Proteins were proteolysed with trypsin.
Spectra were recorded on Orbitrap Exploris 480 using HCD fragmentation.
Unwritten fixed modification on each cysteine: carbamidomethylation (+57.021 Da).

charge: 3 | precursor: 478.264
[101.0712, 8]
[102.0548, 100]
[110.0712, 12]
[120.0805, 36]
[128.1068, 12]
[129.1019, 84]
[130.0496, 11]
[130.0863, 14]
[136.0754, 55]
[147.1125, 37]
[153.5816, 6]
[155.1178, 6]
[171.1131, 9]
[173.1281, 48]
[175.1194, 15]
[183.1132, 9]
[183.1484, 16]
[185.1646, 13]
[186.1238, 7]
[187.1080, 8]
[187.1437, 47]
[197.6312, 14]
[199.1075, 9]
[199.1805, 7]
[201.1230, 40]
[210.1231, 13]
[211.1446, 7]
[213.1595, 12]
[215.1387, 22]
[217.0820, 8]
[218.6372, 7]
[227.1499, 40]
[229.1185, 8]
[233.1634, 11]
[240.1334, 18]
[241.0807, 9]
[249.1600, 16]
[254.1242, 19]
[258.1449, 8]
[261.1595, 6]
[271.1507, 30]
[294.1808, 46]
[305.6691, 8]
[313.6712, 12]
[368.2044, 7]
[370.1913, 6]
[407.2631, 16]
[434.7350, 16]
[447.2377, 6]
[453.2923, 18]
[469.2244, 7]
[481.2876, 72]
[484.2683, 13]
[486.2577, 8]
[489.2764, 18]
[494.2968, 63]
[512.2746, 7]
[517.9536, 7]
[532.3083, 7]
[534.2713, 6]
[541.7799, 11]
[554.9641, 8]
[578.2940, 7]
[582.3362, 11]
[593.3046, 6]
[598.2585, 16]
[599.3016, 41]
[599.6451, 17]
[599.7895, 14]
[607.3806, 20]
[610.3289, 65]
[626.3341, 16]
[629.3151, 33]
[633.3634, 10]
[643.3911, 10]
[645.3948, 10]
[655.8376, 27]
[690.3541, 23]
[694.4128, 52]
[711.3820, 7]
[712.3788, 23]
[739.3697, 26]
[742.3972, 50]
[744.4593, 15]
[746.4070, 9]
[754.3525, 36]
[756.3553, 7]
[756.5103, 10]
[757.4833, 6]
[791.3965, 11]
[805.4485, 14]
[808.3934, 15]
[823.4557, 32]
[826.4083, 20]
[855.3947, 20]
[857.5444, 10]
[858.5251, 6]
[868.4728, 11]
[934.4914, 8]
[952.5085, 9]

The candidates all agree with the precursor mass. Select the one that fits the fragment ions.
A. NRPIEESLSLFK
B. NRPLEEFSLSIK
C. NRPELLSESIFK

The answer is NRPIEESLSLFK, option A. Matched b and y ion counts: 15 for A, 11 for B and 9 for C.

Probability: 99%
What each peak is:
- 147.11: y1
- 294.18: y2
- 407.26: y3
- 494.30: y4
- 607.38: y5
- 694.41: y6
- 823.46: y7
- 271.15: b2
- 368.20: b3
- 481.29: b4
- 610.33: b5
- 305.67: b5^2
- 739.37: b6
- 370.19: b6^2
- 826.41: b7
- 129.10: y1-H2O
- 130.09: y1-NH3
- 805.45: y7-H2O
- 934.49: y8-H2O
- 254.12: b2-NH3
- 593.30: b5-NH3
- 808.39: b7-H2O
- 453.29: a4
- 582.34: a5
- 711.38: a6
- 102.05: immonium E
- 120.08: immonium F